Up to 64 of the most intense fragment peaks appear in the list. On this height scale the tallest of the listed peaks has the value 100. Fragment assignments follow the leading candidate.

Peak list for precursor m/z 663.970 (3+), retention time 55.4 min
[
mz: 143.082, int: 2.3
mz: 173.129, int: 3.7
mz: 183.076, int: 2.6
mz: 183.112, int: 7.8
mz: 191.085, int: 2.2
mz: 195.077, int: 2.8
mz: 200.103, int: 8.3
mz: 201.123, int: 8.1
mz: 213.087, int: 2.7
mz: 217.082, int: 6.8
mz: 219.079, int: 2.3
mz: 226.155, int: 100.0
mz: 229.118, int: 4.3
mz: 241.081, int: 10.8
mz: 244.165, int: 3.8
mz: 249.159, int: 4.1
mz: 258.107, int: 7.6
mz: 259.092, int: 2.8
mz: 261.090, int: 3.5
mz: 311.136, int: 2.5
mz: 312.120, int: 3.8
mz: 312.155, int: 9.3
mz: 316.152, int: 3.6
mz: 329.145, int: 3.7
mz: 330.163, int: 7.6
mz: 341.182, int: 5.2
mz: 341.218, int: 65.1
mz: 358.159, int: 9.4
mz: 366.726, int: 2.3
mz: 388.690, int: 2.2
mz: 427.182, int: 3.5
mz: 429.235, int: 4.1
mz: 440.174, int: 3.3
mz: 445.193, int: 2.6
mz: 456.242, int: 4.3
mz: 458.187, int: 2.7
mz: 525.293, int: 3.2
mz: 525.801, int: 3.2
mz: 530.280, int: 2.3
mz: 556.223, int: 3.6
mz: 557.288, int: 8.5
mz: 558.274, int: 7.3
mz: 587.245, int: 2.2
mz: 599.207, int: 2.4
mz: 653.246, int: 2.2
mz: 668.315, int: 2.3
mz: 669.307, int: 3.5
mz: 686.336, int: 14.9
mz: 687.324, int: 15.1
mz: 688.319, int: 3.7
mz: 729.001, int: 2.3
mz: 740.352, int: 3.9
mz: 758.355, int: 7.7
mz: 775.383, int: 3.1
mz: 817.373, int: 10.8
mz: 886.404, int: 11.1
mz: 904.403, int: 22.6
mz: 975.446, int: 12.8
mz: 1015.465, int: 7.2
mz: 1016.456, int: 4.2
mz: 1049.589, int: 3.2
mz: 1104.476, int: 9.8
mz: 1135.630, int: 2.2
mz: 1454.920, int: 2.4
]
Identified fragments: 244.165: y2, 341.218: y3, 456.242: y4, 557.288: y5, 686.336: y6, 817.373: y7, 904.403: y8, 975.446: y9, 1104.476: y10, 201.123: b2, 330.163: b3, 429.235: b4, 558.274: b5, 687.324: b6, 758.355: b7, 886.404: b8, 1015.465: b9, 226.155: y2-18, 668.315: y6-18, 183.112: b2-18, 312.155: b3-18, 669.307: b6-18, 740.352: b7-18, 173.129: a2, 530.280: a5, 191.085: internal SM-28, 200.103: internal AQ, 213.087: internal DP, 217.082: internal SE, 219.079: internal SM, 229.118: internal EV, 241.081: internal EE-18, 258.107: internal QE, 259.092: internal EE, 261.090: internal ME, 311.136: internal EAQ-18, 316.152: internal SEV, 329.145: internal EAQ, 341.182: internal DPK, 358.159: internal EVE, 445.193: internal SEVE, 458.187: internal EEAQ
Sequence: LSEVEEAQEASMETDPKP
Reliability: 0.99
Lower-ranked matches: n/a
Intensity explained: 87%; Bonds covered: 15 of 17; Taxon: Homo sapiens; Observed mass: 1988.888 Da

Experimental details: The material is from Homo sapiens. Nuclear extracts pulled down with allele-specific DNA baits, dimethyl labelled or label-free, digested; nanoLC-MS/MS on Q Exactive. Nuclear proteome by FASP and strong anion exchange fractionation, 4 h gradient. Recorded for this sample: strain: LoVo. For these spectra the fragmentation method was HCD.